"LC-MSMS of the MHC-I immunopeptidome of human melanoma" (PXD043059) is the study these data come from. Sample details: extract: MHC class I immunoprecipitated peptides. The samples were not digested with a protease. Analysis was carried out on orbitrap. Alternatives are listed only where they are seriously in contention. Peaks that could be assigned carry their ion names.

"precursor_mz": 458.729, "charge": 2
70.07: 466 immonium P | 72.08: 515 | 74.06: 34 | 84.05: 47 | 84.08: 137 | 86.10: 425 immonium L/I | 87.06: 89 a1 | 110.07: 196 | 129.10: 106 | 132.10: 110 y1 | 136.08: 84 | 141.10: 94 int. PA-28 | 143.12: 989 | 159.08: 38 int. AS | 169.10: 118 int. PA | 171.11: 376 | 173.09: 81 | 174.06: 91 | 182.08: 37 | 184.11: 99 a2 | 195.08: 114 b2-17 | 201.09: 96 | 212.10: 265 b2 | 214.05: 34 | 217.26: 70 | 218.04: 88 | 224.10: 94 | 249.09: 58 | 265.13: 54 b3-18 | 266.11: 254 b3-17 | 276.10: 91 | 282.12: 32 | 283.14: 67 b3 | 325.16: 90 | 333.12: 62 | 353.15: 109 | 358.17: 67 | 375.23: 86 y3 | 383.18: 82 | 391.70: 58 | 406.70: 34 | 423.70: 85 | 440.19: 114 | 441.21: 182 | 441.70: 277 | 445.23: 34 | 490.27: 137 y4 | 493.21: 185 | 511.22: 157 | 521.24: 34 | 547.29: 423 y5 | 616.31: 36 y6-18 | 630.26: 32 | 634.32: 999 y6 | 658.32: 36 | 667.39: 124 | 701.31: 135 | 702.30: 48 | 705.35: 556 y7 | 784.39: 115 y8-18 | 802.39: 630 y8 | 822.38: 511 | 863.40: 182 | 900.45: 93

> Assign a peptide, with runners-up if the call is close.
1) NPASGDRSL 99%